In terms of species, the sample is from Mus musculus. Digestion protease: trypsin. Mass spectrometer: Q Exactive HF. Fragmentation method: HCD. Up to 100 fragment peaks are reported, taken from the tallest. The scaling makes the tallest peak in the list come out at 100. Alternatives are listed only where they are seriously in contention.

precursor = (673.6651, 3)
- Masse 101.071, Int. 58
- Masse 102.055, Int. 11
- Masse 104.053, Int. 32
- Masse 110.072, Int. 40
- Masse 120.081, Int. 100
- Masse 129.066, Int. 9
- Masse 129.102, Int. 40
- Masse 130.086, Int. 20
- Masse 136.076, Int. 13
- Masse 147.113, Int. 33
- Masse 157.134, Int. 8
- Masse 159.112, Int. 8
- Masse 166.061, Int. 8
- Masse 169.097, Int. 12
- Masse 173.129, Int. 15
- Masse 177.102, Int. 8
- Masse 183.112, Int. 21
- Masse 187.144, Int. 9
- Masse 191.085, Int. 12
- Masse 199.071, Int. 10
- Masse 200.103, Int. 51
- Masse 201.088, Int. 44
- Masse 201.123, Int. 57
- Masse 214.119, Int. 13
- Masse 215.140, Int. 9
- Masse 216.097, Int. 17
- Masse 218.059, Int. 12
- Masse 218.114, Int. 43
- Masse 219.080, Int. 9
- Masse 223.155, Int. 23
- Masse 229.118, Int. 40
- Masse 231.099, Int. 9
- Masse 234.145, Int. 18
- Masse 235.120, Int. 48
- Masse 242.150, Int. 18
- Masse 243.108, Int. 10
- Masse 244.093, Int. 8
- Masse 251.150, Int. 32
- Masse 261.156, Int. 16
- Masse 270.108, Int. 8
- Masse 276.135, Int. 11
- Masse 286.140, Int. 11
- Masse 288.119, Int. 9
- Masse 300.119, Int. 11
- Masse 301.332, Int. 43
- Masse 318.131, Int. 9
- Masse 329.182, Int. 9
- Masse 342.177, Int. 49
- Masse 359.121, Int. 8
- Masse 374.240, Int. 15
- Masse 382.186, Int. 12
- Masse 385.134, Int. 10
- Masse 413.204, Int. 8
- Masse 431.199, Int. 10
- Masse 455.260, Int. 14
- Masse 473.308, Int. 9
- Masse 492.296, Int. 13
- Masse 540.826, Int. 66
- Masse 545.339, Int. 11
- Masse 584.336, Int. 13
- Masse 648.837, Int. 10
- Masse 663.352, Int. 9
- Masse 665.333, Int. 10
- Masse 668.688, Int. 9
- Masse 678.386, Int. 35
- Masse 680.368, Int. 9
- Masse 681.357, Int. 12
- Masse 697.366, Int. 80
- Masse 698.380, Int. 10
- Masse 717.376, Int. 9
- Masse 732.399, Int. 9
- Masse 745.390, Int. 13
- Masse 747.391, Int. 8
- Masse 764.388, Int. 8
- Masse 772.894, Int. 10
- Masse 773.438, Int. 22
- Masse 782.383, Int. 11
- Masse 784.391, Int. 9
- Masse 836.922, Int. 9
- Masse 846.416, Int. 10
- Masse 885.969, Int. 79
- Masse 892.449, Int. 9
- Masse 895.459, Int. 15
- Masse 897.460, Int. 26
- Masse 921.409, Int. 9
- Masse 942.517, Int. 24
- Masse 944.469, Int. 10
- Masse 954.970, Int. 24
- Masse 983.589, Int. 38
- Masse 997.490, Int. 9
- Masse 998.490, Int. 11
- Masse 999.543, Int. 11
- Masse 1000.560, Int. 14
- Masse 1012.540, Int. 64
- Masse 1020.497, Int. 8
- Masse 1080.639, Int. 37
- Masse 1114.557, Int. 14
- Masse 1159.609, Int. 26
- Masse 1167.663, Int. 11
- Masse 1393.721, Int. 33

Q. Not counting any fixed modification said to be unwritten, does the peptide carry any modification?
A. No modification to report.

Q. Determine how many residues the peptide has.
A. It contains 17 residues.

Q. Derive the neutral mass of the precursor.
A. In daltons, 2017.973, from (m/z − 1.00728) × 3.

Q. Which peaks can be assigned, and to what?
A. [(147.113, "y1"), (545.339, "y4"), (773.438, "y6"), (983.589, "y8"), (492.296, "y8++"), (1080.639, "y9"), (540.826, "y9++"), (1167.663, "y10"), (584.336, "y10++"), (836.922, "y14++"), (944.469, "y16++"), (219.080, "b2"), (129.102, "y1-H2O"), (130.086, "y1-NH3"), (329.182, "y5-NH3++"), (892.449, "y15-NH3++"), (191.085, "a2"), (359.121, "int. QDD"), (101.071, "imm Q"), (102.055, "imm E"), (104.053, "imm M"), (120.081, "imm F")]

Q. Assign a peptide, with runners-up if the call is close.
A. MSQDDFQSPPIVELREK
Match confidence: very high, 99%

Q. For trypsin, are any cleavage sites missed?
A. 1, C-terminal to R15.

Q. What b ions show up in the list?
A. b2.

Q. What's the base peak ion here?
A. m/z 120.081 = imm F; the immonium ion of phenylalanine.

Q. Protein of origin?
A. Engulfment and cell motility protein 2 (Elmo2, Q8BHL5), residues 528 to 544.